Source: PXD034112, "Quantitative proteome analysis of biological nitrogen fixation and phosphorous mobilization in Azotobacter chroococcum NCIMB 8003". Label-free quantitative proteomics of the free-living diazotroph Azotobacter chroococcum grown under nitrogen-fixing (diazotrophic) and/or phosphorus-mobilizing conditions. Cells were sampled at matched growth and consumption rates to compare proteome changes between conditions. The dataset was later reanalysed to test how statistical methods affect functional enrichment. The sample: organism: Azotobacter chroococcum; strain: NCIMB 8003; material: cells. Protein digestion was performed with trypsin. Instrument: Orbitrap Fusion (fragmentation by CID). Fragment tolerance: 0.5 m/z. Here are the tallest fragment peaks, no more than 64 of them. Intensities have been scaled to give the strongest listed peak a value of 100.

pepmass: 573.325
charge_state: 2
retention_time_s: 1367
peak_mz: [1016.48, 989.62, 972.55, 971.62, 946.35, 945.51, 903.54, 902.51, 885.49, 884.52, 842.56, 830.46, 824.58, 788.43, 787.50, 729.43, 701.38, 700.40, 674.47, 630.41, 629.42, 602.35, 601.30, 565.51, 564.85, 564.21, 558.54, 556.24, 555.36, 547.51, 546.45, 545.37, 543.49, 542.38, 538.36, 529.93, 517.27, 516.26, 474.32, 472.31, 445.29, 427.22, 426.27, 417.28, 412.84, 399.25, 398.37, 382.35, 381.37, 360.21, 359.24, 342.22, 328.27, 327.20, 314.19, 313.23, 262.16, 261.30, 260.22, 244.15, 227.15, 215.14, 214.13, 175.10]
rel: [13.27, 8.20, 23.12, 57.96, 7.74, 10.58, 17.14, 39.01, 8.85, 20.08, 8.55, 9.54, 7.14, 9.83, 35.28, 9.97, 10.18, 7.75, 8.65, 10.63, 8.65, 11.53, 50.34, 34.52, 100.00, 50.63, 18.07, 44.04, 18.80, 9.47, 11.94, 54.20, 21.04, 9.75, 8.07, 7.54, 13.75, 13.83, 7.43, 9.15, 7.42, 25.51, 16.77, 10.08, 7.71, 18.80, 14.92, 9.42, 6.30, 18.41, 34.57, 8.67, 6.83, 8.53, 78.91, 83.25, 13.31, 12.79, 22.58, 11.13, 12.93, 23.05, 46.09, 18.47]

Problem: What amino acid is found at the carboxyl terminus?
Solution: Arginine, symbol R.

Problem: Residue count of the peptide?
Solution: Residue count: 9.

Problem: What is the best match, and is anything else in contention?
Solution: SRDLEKLER
ID confidence: 0.99

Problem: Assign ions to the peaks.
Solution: y1 175.10; b2-NH3 227.15; b2 244.15; b3-NH3 342.22; b3 359.24; y3-H2O 399.25; b7-H2O^2+ 412.84; y3 417.28; b4 472.31; y8^2+ 529.93; y4 545.37; y4 13C 546.45; p-H2O^2+ 564.21; b5 601.30; b5 13C 602.35; y5 674.47; a6 701.38; b6 729.43; y6 787.50; y6 13C 788.43; b7-H2O 824.58; b7 842.56; y7-H2O 884.52; y7 902.51; y7 13C 903.54; b8 971.62; b8 13C 972.55

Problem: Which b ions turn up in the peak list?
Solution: b2, b3, b4, b5, b6, b7 and b8.

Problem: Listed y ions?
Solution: y1, y3, y4, y5, y6, y7 and y8.

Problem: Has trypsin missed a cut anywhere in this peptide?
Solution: Total missed: 2 (after R2 and K6).

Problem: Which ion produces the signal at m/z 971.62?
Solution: For m/z 971.62, the assignment is b8: the first 8 residues (SRDLEKLE), charge 1+.